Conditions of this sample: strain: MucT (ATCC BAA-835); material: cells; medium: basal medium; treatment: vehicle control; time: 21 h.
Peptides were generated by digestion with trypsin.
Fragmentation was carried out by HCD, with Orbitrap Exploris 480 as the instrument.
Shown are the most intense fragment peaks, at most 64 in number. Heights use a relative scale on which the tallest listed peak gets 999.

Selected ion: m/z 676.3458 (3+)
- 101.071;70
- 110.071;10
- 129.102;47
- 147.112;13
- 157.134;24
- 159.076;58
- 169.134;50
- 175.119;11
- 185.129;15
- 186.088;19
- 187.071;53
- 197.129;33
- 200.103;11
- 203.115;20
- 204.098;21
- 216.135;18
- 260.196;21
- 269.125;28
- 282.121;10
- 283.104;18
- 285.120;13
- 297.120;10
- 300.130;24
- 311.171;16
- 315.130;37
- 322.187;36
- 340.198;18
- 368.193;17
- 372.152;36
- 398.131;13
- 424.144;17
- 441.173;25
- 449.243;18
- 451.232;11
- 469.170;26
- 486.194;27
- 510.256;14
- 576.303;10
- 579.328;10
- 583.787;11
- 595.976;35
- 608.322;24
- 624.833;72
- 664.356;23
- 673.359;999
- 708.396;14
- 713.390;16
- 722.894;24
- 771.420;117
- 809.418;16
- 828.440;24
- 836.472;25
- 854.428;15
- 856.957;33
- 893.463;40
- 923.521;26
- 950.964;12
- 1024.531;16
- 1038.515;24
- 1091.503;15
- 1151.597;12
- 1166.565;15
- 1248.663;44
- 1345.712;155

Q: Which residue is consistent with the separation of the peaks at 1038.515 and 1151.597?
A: Measured gap 113.082 versus residue mass 113.084: a match to leucine or isoleucine (L/I).

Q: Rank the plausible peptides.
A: DAQGNPVPPLSDKEKEFR
Certainty: high

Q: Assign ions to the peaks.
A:
175.12: y(1)
322.19: y(2)
451.23: y(3)
579.33: y(4)
836.47: y(6)
1038.52: y(8)
1151.60: y(9)
576.30: y(9)++
1248.66: y(10)
624.83: y(10)++
1345.71: y(11)
673.36: y(11)++
722.89: y(12)++
771.42: y(13)++
828.44: y(14)++
856.96: y(15)++
187.07: b(2)
315.13: b(3)
372.15: b(4)
486.19: b(5)
664.36: y(11)-H2O++
297.12: b(3)-H2O
469.17: b(5)-NH3
159.08: a(2)
169.13: internal PV-CO
186.09: internal QG
197.13: internal PV
200.10: internal AQ
269.13: internal GNP
300.13: internal QGN
311.17: internal NPV
368.19: internal GNPV
510.26: internal PPLSD
101.07: Q immonium

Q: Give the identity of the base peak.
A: The identity of the m/z 673.359 peak is y(11)++: the last 11 residues (PPLSDKEKEFR), charge 2+.

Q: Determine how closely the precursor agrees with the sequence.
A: m/z (calc) = 676.3446; error = +1.8 ppm.

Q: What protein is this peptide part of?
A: Uncharacterized protein (Amuc_1530, B2ULG4), residues 178 to 195.

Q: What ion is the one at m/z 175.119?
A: m/z 175.119 is due to y(1), that is, the last residue (R), charge 1+.